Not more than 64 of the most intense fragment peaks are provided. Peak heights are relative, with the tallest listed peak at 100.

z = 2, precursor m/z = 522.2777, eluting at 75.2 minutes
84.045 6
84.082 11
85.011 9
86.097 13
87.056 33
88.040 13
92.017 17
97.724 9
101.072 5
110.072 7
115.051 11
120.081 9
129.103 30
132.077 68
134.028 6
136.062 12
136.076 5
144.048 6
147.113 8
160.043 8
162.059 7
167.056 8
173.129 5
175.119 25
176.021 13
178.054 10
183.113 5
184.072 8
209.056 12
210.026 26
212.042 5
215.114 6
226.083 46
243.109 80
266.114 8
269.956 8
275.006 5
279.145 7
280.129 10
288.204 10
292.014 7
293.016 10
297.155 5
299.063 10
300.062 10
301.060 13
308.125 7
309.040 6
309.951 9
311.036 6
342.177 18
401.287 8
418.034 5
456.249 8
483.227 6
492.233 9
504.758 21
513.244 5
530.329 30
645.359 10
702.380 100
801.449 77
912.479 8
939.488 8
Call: NQVGDELLR
Match probability: 0.99
Mods: none | Molecular formula: C43H74N14O16 | Precursor error: +0.1 ppm | Matched intensity: 50% | Bond coverage: 7 of 8 | Measured neutral mass: 1042.541 Da | Stretches of unproven order: N1-Q2
Annotation:
84.045 6 immonium E-18
84.082 11 none
85.011 9 none
86.097 13 immonium L/I
87.056 33 a1
88.040 13 immonium D
92.017 17 none
97.724 9 none
101.072 5 immonium Q
110.072 7 none
115.051 11 none
120.081 9 none
129.103 30 none
132.077 68 none
134.028 6 none
136.062 12 none
136.076 5 none
144.048 6 none
147.113 8 none
160.043 8 none
162.059 7 none
167.056 8 none
173.129 5 none
175.119 25 y1
176.021 13 none
178.054 10 none
183.113 5 none
184.072 8 none
209.056 12 none
210.026 26 none
212.042 5 none
215.114 6 a2
226.083 46 b2-17
243.109 80 b2
266.114 8 none
269.956 8 none
275.006 5 none
279.145 7 none
280.129 10 none
288.204 10 y2
292.014 7 none
293.016 10 none
297.155 5 none
299.063 10 none
300.062 10 none
301.060 13 none
308.125 7 none
309.040 6 none
309.951 9 none
311.036 6 none
342.177 18 b3
401.287 8 y3
418.034 5 none
456.249 8 y8-18(2+)
483.227 6 none
492.233 9 none
504.758 21 none
513.244 5 none
530.329 30 y4
645.359 10 y5
702.380 100 y6
801.449 77 y7
912.479 8 y8-17
939.488 8 none

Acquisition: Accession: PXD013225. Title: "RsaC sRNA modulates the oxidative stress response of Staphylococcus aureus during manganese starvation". The sample analysed here came from Staphylococcus aureus. Sample details: material: cytoplasmic proteins; method: label-free nanoLC-MS/MS. The sample was digested using trypsin.